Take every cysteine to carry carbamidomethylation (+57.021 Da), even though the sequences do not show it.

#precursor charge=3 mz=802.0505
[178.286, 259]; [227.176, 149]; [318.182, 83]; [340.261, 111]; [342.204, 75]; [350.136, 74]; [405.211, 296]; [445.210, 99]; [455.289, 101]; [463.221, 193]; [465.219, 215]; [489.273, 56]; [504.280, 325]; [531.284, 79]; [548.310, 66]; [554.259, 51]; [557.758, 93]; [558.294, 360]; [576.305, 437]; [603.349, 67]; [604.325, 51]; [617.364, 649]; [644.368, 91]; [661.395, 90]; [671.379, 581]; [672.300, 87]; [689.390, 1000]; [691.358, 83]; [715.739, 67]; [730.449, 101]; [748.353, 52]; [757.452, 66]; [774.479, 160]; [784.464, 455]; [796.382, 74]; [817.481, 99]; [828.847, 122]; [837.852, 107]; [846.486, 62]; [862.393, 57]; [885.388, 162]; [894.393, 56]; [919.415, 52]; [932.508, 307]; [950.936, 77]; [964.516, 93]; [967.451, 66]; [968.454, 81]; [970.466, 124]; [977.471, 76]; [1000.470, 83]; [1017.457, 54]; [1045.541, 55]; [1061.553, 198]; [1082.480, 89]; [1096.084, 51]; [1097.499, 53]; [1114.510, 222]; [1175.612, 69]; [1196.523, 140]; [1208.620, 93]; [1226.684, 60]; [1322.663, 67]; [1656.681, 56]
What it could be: {"VAFM[+15.9949]PWNGYNFEDSILVSE[+14.0157]R": 0.80}
Labelled peaks: 318.182 is b(3), 405.211 is y(3), 465.219 is b(4), 504.280 is y(4), 531.284 is y(9)^2, 617.364 is y(5), 730.449 is y(6), 748.353 is b(6), 796.382 is prec-NH3^3, 817.481 is y(7), 862.393 is b(7), 919.415 is b(8), 932.508 is y(8), 970.466 is y(16)^2, 1061.553 is y(9), 1082.480 is b(9), 1196.523 is b(10), 1208.620 is y(10), 1322.663 is y(11), 1656.681 is b(14)-H2O

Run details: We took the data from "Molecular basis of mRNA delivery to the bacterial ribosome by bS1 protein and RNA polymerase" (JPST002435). Organism(s): Escherichia coli. Conditions of this sample: fraction: peptide SEC fraction 8. For digestion, trypsin was used. Measured on Orbitrap Fusion Lumos (HCD).